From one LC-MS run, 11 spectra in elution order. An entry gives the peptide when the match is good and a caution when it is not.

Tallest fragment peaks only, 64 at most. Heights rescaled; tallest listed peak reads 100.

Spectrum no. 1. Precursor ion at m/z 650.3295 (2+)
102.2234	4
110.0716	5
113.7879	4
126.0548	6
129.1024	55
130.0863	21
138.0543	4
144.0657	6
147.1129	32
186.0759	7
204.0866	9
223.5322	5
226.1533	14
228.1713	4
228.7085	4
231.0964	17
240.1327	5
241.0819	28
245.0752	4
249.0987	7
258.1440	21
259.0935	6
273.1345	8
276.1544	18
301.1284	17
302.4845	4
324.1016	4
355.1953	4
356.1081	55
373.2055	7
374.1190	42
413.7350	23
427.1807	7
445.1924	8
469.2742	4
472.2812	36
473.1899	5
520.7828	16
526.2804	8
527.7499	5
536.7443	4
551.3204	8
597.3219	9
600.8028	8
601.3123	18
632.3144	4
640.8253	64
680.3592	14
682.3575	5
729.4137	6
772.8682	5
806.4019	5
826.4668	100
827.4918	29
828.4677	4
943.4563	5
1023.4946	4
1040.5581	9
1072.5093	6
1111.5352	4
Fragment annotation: [(129.10, "y1-H2O+"), (130.09, "y1-NH3+"), (147.11, "y1+"), (226.15, "PK internal"), (231.10, "a2+"), (241.08, "b2-H2O+"), (245.08, "ED internal"), (258.14, "y2-H2O+"), (259.09, "b2+"), (276.15, "y2+"), (355.20, "PKE internal"), (356.11, "b3-H2O+"), (374.12, "b3+"), (413.74, "y7++"), (445.19, "a4+"), (472.28, "y4+"), (473.19, "b4+"), (520.78, "y9++"), (551.32, "PKEPV internal"), (601.31, "y5+"), (640.83, "p-H2O++"), (680.36, "PKEPVE internal"), (729.41, "y6+"), (826.47, "y7+"), (1023.49, "b9+"), (1040.56, "y9+")]
Best match: EEDVPKEPVEK with an M+1 precursor
Confidence in the match: confident, 99%

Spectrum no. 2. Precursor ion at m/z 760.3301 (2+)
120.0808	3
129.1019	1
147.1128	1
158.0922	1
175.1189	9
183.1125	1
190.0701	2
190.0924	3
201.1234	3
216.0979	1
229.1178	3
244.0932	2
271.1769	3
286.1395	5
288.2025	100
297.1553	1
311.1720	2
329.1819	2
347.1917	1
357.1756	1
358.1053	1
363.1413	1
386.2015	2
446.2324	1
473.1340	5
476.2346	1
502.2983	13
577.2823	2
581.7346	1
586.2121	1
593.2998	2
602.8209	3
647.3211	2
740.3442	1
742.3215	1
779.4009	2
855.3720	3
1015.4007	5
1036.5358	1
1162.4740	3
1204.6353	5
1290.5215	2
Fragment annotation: [(120.08, "immonium F"), (129.10, "y1-H2O+"), (147.11, "y1+"), (201.12, "a2+"), (229.12, "b2+"), (286.14, "b3+"), (329.18, "y3-H2O+"), (347.19, "y3+"), (357.18, "b4+"), (476.23, "y4+"), (577.28, "y5+"), (581.73, "y9++"), (740.34, "y6+"), (855.37, "y7+"), (1015.40, "y8+"), (1162.47, "y9+"), (1290.52, "y11+")]
Best match: LDGAFC[Carbamidomethyl]DYTEAEK with an M+1 precursor
Confidence in the match: confident, 99%

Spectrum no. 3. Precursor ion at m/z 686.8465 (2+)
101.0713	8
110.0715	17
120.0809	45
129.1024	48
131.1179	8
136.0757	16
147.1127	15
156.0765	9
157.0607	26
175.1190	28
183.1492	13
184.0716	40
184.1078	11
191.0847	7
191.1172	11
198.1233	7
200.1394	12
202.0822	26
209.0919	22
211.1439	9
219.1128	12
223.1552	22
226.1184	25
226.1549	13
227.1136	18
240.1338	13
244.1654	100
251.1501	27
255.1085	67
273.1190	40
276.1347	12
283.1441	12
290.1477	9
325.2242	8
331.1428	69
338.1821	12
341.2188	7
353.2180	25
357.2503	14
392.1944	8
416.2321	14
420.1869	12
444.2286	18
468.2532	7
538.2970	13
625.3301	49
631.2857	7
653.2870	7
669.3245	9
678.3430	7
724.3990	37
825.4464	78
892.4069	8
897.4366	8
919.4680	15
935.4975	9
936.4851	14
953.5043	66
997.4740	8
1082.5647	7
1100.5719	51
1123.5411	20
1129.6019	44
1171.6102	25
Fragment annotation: [(101.07, "immonium Q"), (120.08, "immonium F"), (136.08, "immonium Y"), (175.12, "y1+"), (184.07, "b2-H2O+"), (191.12, "AF-CO internal"), (202.08, "b2+"), (219.11, "AF internal"), (255.11, "b3-H2O+"), (273.12, "b3+"), (276.13, "FQ internal"), (338.18, "y2+"), (392.19, "a4+"), (420.19, "b4+"), (468.25, "y8-H2O++"), (538.30, "y4+"), (625.33, "y5+"), (631.29, "b6-H2O+"), (724.40, "y6+"), (825.45, "y7+"), (935.50, "y8-H2O+"), (936.49, "y8-NH3+"), (953.50, "y8+"), (1082.56, "y9-H2O+"), (1100.57, "y9+"), (1171.61, "y10+")]
Best match: [Carbamidomethyl]-GSAFQTVSSLYR
Confidence in the match: leaning, 70%
Runners-up: none of these, doubtful, 30%

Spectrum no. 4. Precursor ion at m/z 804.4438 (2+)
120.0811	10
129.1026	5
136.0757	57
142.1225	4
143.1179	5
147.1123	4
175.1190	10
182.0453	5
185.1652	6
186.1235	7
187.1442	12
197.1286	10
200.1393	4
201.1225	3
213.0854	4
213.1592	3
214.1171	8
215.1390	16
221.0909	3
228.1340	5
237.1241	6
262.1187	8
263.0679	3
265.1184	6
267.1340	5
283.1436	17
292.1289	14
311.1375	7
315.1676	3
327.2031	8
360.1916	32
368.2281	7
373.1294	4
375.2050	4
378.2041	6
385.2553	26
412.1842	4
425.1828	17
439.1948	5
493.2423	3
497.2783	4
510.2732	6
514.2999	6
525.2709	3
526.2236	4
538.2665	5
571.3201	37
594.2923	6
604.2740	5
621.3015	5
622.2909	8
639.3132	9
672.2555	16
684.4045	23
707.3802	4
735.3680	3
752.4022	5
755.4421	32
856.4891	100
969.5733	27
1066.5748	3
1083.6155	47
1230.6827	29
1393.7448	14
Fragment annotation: [(120.08, "immonium F"), (136.08, "immonium Y"), (187.14, "a2+"), (197.13, "b2-H2O+"), (200.14, "NI-CO internal"), (215.14, "b2+"), (228.13, "NI internal"), (237.12, "TY-CO internal"), (262.12, "FN internal"), (265.12, "TY internal"), (283.14, "YF-CO internal"), (311.14, "YF internal"), (360.19, "b3-H2O+"), (368.23, "y3-NH3+"), (375.21, "FNI internal"), (378.20, "b3+"), (385.26, "y3+"), (412.18, "TYF internal"), (425.18, "YFN internal"), (497.28, "a4+"), (514.30, "y4+"), (525.27, "b4+"), (538.27, "YFNI internal"), (571.32, "y5+"), (621.30, "b5-H2O+"), (622.29, "b5-NH3+"), (639.31, "b5+"), (684.40, "y6+"), (735.37, "b6-NH3+"), (752.40, "b6+"), (755.44, "y7+"), (856.49, "y8+"), (969.57, "y9+"), (1083.62, "y10+"), (1230.68, "y11+"), (1393.74, "y12+")]
Best match: LTYFNITALGEPVR[Methyl]
Confidence in the match: doubtful, 35%
Runners-up: LTYFNITALGE[Methyl]PVR, doubtful, 10%; none of these, tentative, 55%
Too few site-determining ions to place the modification firmly.

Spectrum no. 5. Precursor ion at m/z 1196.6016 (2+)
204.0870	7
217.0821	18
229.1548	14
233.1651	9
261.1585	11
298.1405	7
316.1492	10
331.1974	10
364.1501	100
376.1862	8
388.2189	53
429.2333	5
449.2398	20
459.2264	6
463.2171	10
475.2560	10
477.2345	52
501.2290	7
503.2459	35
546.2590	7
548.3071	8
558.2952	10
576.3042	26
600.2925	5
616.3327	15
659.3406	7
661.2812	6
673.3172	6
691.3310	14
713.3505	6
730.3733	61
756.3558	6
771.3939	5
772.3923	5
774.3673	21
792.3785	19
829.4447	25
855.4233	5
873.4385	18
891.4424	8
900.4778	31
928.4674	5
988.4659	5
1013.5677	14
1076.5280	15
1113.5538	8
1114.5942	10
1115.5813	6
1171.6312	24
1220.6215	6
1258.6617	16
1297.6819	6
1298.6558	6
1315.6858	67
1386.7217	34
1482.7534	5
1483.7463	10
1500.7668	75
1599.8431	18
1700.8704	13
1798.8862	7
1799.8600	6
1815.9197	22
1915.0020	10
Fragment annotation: [(217.08, "b2+"), (233.17, "FI-CO internal"), (261.16, "FI internal"), (298.14, "VDT-H2O internal"), (316.15, "VDT internal"), (331.20, "y3+"), (364.15, "b3+"), (376.19, "DFI internal"), (388.22, "y4+"), (429.23, "IVDT internal"), (449.24, "a4+"), (459.23, "b4-H2O+"), (475.26, "DFIV internal"), (477.23, "b4+"), (503.25, "y5+"), (548.31, "a5+"), (558.30, "b5-H2O+"), (576.30, "b5+"), (616.33, "y6+"), (673.32, "b6-H2O+"), (691.33, "b6+"), (713.35, "y7-NH3+"), (730.37, "y7+"), (774.37, "b7-H2O+"), (792.38, "b7+"), (829.44, "y8+"), (873.44, "b8-H2O+"), (891.44, "b8+"), (900.48, "y9+"), (988.47, "b9-NH3+"), (1013.57, "y10+"), (1076.53, "b10+"), (1171.63, "y12+"), (1258.66, "y13+"), (1297.68, "y14-H2O+"), (1298.66, "y14-NH3+"), (1315.69, "y14+"), (1386.72, "y15+"), (1482.75, "y16-H2O+"), (1483.75, "y16-NH3+"), (1500.77, "y16+"), (1599.84, "y17+"), (1700.87, "y18+"), (1798.89, "y19-NH3+"), (1815.92, "y19+")]
Best match: TDFIVDTVNAGSGTLAVNIDGPSK with an M+1 precursor
Confidence in the match: confident, 99%

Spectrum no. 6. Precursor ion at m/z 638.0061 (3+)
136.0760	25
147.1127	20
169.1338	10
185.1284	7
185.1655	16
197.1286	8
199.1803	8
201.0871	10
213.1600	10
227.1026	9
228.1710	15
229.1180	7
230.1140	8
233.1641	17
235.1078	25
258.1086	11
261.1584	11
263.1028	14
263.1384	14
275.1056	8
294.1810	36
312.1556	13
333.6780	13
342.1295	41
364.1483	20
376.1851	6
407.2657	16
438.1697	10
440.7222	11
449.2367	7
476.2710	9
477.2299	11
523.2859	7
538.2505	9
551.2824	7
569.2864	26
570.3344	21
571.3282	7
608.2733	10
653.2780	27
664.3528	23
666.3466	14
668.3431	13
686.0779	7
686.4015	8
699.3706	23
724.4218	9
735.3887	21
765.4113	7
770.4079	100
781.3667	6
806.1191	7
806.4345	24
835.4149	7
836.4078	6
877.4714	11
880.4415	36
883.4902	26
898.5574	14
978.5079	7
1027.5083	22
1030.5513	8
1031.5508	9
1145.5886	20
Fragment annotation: [(136.08, "immonium Y"), (147.11, "y1+"), (169.13, "PV-CO internal"), (185.13, "LA internal"), (197.13, "PV internal"), (201.09, "AE internal"), (227.10, "PE internal"), (228.17, "b2+"), (233.16, "FL-CO internal"), (235.11, "DF-CO internal"), (261.16, "FL internal"), (263.10, "DF internal"), (294.18, "y2+"), (312.16, "DPV internal"), (333.68, "b6++"), (342.13, "PED internal"), (364.15, "AEY internal"), (376.19, "DFL internal"), (407.27, "y3+"), (440.72, "b8++"), (538.25, "PEDPV internal"), (551.28, "b5-H2O+"), (569.29, "b5+"), (570.33, "y4+"), (653.28, "PEDPVD internal"), (666.35, "b6+"), (699.37, "y5+"), (765.41, "b7+"), (770.41, "y6+"), (880.44, "b8+"), (883.49, "y7+"), (1027.51, "b9+"), (1030.55, "y8+"), (1031.55, "y8+ 13C"), (1145.59, "y9+")]
Best match: VKPEDPVDFLAEYLFK with an M+2 precursor
Confidence in the match: confident, 99%

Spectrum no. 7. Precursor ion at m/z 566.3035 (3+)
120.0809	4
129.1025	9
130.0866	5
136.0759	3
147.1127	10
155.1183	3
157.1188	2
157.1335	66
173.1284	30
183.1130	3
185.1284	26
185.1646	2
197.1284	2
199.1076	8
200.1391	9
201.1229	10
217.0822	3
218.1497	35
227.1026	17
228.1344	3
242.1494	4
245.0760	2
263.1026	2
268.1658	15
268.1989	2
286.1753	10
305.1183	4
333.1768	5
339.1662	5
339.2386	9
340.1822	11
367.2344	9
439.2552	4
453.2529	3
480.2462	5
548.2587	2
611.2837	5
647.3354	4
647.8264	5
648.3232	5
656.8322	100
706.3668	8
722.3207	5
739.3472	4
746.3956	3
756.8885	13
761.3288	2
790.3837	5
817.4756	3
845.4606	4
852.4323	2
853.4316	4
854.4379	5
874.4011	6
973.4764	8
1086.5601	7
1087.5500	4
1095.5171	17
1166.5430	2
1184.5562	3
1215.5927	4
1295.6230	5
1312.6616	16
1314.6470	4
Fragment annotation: [(120.08, "immonium F"), (129.10, "y1-H2O+"), (130.09, "y1-NH3+"), (147.11, "y1+"), (157.13, "a2+"), (185.13, "b2+"), (197.13, "VP internal"), (200.14, "y2-H2O+"), (201.12, "y2-NH3+"), (218.15, "y2+"), (242.15, "LQ internal"), (263.10, "FD internal"), (268.17, "b3-H2O+"), (286.18, "b3+"), (333.18, "y3+"), (367.23, "b4-H2O+"), (480.25, "y4+"), (611.28, "y5+"), (647.83, "y11-H2O++"), (648.32, "y11-NH3++"), (656.83, "y11++"), (706.37, "y12++"), (722.32, "y6-NH3+"), (739.35, "y6+"), (746.40, "b7+"), (756.89, "y13++"), (817.48, "a8+"), (845.46, "b8+"), (852.43, "y7+"), (1215.59, "y10+"), (1295.62, "y11-NH3+"), (1312.66, "y11+")]
Best match: ALTVPELVLQMFDAK with a sodium ion in place of a proton (+21.982 Da) (unlocalised)
Confidence in the match: fairly confident, 90%

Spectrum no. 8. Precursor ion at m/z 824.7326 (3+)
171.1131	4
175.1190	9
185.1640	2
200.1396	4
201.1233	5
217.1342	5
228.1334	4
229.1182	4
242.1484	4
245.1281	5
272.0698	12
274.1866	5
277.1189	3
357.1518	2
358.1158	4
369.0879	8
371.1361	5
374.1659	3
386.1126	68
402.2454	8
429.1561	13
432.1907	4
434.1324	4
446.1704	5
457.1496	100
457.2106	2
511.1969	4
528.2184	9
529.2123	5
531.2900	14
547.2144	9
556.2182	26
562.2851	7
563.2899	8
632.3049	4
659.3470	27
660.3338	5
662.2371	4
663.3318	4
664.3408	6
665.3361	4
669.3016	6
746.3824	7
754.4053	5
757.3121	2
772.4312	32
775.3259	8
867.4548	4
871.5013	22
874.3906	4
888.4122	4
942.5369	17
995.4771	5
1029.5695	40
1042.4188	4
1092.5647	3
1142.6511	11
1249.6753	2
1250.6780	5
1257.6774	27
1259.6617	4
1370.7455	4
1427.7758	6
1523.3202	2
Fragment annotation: [(171.11, "AV internal"), (175.12, "y1+"), (200.14, "QV-CO internal"), (201.12, "IS internal"), (228.13, "QV internal"), (229.12, "LD internal"), (242.15, "LQ internal"), (272.07, "b2+"), (274.19, "y2+"), (358.12, "a3+"), (369.09, "b3-NH3+"), (386.11, "b3+"), (402.25, "y3+"), (429.16, "a4+"), (432.19, "TC[Carbamidomethyl]GI internal"), (434.13, "DTC[Carbamidomethyl]G internal"), (446.17, "C[Carbamidomethyl]GID internal"), (457.15, "b4+"), (531.29, "y4+"), (556.22, "b5+"), (659.35, "y5+"), (669.30, "b6+"), (772.43, "y6+"), (871.50, "y7+"), (942.54, "y8+"), (1029.57, "y9+"), (1142.65, "y10+"), (1257.68, "y11+"), (1427.78, "y13+")]
Best match: C[Carbamidomethyl]Q[Ammonia-loss]NAVLDTC[Carbamidomethyl]GIDISAVLQEQVR
Confidence in the match: tentative, 40%
Runners-up: C[Carbamidomethyl]QN[Ammonia-loss]AVLDTC[Carbamidomethyl]GIDISAVLQEQVR, doubtful, 35%; none of these, doubtful, 25%
Too few site-determining ions to place the modification firmly.

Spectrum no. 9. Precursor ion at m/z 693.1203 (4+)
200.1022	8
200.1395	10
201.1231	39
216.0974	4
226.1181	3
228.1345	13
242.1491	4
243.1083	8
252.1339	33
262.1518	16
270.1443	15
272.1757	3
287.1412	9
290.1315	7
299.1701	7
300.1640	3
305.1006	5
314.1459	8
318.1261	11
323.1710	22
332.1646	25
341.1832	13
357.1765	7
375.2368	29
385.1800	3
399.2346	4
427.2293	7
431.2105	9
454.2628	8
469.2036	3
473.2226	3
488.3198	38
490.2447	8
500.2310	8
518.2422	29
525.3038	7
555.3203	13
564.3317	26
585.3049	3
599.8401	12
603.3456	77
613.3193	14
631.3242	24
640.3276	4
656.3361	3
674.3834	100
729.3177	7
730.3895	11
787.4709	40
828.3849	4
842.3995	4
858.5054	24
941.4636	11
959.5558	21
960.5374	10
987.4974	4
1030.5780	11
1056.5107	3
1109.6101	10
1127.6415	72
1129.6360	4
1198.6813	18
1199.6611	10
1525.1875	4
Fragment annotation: [(200.10, "AQ internal"), (200.14, "NI-CO internal"), (201.12, "b2+"), (216.10, "QS internal"), (228.13, "NI internal"), (243.11, "QN internal"), (252.13, "PAT-H2O internal"), (270.14, "PAT internal"), (290.13, "MW-CO internal"), (299.17, "NIA internal"), (314.15, "AQN internal"), (318.13, "MW internal"), (332.16, "b3+"), (341.18, "APAT internal"), (357.18, "VEQ internal"), (375.24, "y3+"), (385.18, "AAQN internal"), (427.23, "AQNI internal"), (431.21, "LMW internal"), (454.26, "PATAL internal"), (488.32, "y4+"), (490.24, "a4+"), (500.23, "b4-H2O+"), (518.24, "b4+"), (525.30, "PATALA internal"), (555.32, "y11-H2O++"), (564.33, "y11++"), (599.84, "y12++"), (603.35, "y5+"), (613.32, "b5-H2O+"), (631.32, "b5+"), (674.38, "y6+"), (730.39, "b6+"), (787.47, "y7+"), (858.51, "y8+"), (959.56, "y9+"), (987.50, "b8+"), (1030.58, "y10+"), (1056.51, "b9-H2O+"), (1127.64, "y11+"), (1198.68, "y12+")]
Best match: SLMWIVEQSAAQNIAPATALADIVSR[Methyl]
Confidence in the match: tentative, 45%
Runners-up: none of these, tentative, 55%

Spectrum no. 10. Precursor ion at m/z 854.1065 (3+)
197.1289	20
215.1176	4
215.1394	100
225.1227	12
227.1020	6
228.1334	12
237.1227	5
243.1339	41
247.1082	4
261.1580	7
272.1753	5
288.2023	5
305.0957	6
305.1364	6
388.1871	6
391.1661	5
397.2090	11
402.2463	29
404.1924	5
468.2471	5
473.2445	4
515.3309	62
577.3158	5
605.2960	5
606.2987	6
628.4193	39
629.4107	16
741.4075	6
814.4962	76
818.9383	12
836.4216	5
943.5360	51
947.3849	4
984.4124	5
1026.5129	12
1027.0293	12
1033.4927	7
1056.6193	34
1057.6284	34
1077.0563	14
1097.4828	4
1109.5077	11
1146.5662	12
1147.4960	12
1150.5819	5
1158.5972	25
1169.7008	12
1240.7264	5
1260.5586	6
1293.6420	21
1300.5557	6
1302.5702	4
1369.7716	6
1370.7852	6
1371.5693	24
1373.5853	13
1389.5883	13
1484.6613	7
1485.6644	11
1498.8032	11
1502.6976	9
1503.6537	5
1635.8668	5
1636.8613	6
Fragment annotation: [(215.14, "a2+"), (225.12, "b2-H2O+"), (228.13, "LN internal"), (243.13, "b2+"), (288.20, "y2+"), (388.19, "b3-H2O+"), (402.25, "y3+"), (515.33, "y4+"), (628.42, "y5+"), (741.41, "y12-NH3++"), (814.50, "y6+"), (943.54, "y7+"), (1026.51, "y17++"), (1056.62, "y8+"), (1057.63, "y8+ 13C"), (1077.06, "y18++"), (1158.60, "y19++"), (1169.70, "y9+"), (1240.73, "y10+"), (1300.56, "b11-H2O+"), (1369.77, "y11+"), (1370.79, "y11+ 13C"), (1371.57, "b12-H2O+"), (1389.59, "b12+"), (1484.66, "b13-H2O+"), (1485.66, "b13-H2O+ 13C"), (1498.80, "y12+"), (1502.70, "b13+"), (1635.87, "y13+"), (1636.86, "y13+ 13C")]
Best match: EIYTGDLMHEEAILEWILNLR with an M+2 precursor
Confidence in the match: confident, 99%

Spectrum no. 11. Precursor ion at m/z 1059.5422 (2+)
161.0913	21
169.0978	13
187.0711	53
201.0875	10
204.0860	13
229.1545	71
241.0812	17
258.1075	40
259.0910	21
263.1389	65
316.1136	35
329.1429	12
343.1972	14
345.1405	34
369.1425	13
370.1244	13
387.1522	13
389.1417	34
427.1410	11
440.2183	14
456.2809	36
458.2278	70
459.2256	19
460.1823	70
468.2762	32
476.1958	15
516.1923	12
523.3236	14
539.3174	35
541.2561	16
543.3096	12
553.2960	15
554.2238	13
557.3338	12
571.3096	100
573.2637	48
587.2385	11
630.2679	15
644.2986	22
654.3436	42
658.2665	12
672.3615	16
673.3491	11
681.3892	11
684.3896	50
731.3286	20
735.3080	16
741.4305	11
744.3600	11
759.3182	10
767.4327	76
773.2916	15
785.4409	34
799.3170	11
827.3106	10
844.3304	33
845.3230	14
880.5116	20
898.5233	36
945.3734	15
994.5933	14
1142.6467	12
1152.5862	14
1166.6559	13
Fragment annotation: [(343.20, "QTL internal"), (458.23, "VTEQ internal"), (468.28, "y3+"), (553.30, "b5-H2O+"), (571.31, "b5+"), (654.34, "b6-H2O+"), (672.36, "b6+"), (744.36, "y5+"), (767.43, "b7-H2O+"), (785.44, "b7+")]
Best match: LVTEQTLEWSALM[Oxidation]ERHR with an M+3 precursor
Confidence in the match: leaning, 70%
Runners-up: none of these, doubtful, 30%

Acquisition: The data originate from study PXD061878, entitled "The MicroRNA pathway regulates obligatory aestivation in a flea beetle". The sample derives from Psylliodes chrysocephalus. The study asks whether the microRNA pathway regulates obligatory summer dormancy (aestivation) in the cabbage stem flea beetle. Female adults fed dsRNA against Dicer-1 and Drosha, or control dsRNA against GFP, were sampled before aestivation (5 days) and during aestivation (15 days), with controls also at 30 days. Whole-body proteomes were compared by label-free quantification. Sample conditions: material: whole body, adult females (pool of 4). Digestion protease: trypsin. How were the spectra acquired? On Q Exactive, using HCD.